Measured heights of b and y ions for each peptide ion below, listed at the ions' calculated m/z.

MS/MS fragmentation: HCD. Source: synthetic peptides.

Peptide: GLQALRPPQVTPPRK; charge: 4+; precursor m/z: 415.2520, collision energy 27
> m/z 147.113, intensità 3.9 y1
> m/z 171.113, intensità 26.3 b2
> m/z 249.163, intensità 19.7 y4^2
> m/z 299.171, intensità 7.9 b3
> m/z 299.687, intensità 9.2 y5^2
> m/z 340.538, intensità 2.6 y9^3
> m/z 349.221, intensità 1.3 y6^2
> m/z 368.727, intensità 10.5 b7^2
> m/z 370.208, intensità 2.6 b4
> m/z 392.572, intensità 5.3 y10^3
> m/z 400.267, intensità 13.2 y3
> m/z 430.266, intensità 6.6 y11^3
> m/z 453.945, intensità 18.4 y12^3
> m/z 461.777, intensità 3.9 y8^2
> m/z 496.632, intensità 2.6 y13^3
> m/z 497.319, intensità 100.0 y4
> m/z 510.303, intensità 18.4 y9^2
> m/z 581.341, intensità 2.6 b11^2
> m/z 588.354, intensità 13.2 y10^2
> m/z 598.367, intensità 39.5 y5
> m/z 644.896, intensità 26.3 y11^2
> m/z 680.415, intensità 11.8 y12^2
> m/z 697.436, intensità 22.4 y6
> m/z 736.446, intensità 2.6 b7
> m/z 825.494, intensità 1.3 y7

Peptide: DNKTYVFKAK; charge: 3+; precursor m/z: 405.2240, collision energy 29
> m/z 147.113, intensità 9.0 y1
> m/z 218.150, intensità 26.0 y2
> m/z 230.077, intensità 5.0 b2
> m/z 247.160, intensità 14.0 y4^2
> m/z 296.694, intensità 8.0 y5^2
> m/z 346.245, intensità 24.0 y3
> m/z 358.172, intensità 10.0 b3
> m/z 378.226, intensità 4.0 y6^2
> m/z 428.750, intensità 8.0 y7^2
> m/z 459.220, intensità 17.0 b4
> m/z 492.797, intensità 17.0 y8^2
> m/z 493.313, intensità 100.0 y4
> m/z 549.819, intensità 4.0 y9^2
> m/z 592.382, intensità 26.0 y5
> m/z 622.283, intensità 25.0 b5
> m/z 721.352, intensità 4.0 b6
> m/z 755.445, intensità 6.0 y6
> m/z 856.493, intensità 5.0 y7

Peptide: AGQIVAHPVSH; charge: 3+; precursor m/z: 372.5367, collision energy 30
> m/z 129.066, intensità 30.0 b2
> m/z 156.077, intensità 40.0 y1
> m/z 220.119, intensità 11.0 y4^2
> m/z 243.109, intensità 44.0 y2
> m/z 257.124, intensità 12.0 b3
> m/z 288.648, intensità 23.0 y5^2
> m/z 324.167, intensità 19.0 y6^2
> m/z 342.177, intensità 9.0 y3
> m/z 373.701, intensità 25.0 y7^2
> m/z 430.243, intensità 12.0 y8^2
> m/z 439.230, intensità 100.0 y4
> m/z 469.277, intensità 1.0 b5
> m/z 522.783, intensità 2.0 y10^2
> m/z 576.289, intensità 13.0 y5
> m/z 647.326, intensità 26.0 y6
> m/z 746.394, intensità 19.0 y7
> m/z 859.478, intensità 6.0 y8

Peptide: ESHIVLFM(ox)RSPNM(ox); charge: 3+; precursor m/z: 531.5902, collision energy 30
> m/z 166.053, intensità 94.9 y1
> m/z 217.082, intensità 7.7 b2
> m/z 280.096, intensità 12.8 y2
> m/z 340.192, intensità 7.7 b6^2
> m/z 354.141, intensità 76.9 b3
> m/z 377.149, intensità 20.5 y3
> m/z 413.727, intensità 12.8 b7^2
> m/z 457.697, intensità 17.9 y7^2
> m/z 467.225, intensità 74.4 b4
> m/z 565.295, intensità 17.9 b9^2
> m/z 566.293, intensità 100.0 b5
> m/z 608.811, intensità 30.8 b10^2
> m/z 620.282, intensità 20.5 y5
> m/z 657.337, intensità 15.4 b11^2
> m/z 714.359, intensità 43.6 b12^2
> m/z 767.317, intensità 43.6 y6
> m/z 826.446, intensità 23.1 b7
> m/z 914.386, intensità 15.4 y7

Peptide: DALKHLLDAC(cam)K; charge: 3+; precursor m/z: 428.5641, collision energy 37
> m/z 147.113, intensità 46.0 y1
> m/z 187.071, intensità 35.0 b2
> m/z 283.158, intensità 7.0 b5^2
> m/z 300.155, intensità 20.0 b3
> m/z 307.143, intensità 100.0 y2
> m/z 339.700, intensità 2.0 b6^2
> m/z 378.181, intensità 66.0 y3
> m/z 396.242, intensità 3.0 b7^2
> m/z 428.721, intensità 34.0 y7^2
> m/z 453.756, intensità 5.0 b8^2
> m/z 492.768, intensità 6.0 y8^2
> m/z 493.208, intensità 69.0 y4
> m/z 549.310, intensità 6.0 y9^2
> m/z 565.309, intensità 13.0 b5
> m/z 606.292, intensità 64.0 y5
> m/z 678.393, intensità 21.0 b6
> m/z 719.376, intensità 44.0 y6
> m/z 791.477, intensità 4.0 b7
> m/z 856.435, intensità 26.0 y7

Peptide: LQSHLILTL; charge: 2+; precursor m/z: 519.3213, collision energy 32
> m/z 132.102, intensità 52.0 y1
> m/z 233.150, intensità 98.0 y2
> m/z 242.150, intensità 12.0 b2
> m/z 290.166, intensità 3.0 b5^2
> m/z 346.708, intensità 8.0 b6^2
> m/z 453.774, intensità 7.0 b8^2
> m/z 466.241, intensità 29.0 b4
> m/z 579.325, intensità 89.0 b5
> m/z 692.409, intensità 100.0 b6
> m/z 805.493, intensità 51.0 b7
> m/z 906.541, intensità 11.0 b8

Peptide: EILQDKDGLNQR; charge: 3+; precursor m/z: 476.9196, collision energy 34
> m/z 175.119, intensità 20.5 y1
> m/z 243.134, intensità 11.5 b2
> m/z 303.178, intensità 17.9 y2
> m/z 415.728, intensità 29.5 y7^2
> m/z 417.220, intensità 71.8 y3
> m/z 450.227, intensità 2.6 b8^2
> m/z 473.241, intensità 33.3 y8^2
> m/z 530.305, intensità 14.1 y4
> m/z 537.270, intensità 17.9 y9^2
> m/z 587.326, intensità 100.0 y5
> m/z 593.812, intensità 41.0 y10^2
> m/z 650.354, intensità 2.6 y11^2
> m/z 702.353, intensità 94.9 y6
> m/z 830.448, intensità 23.1 y7
> m/z 945.475, intensità 39.7 y8
> m/z 1073.533, intensità 2.6 y9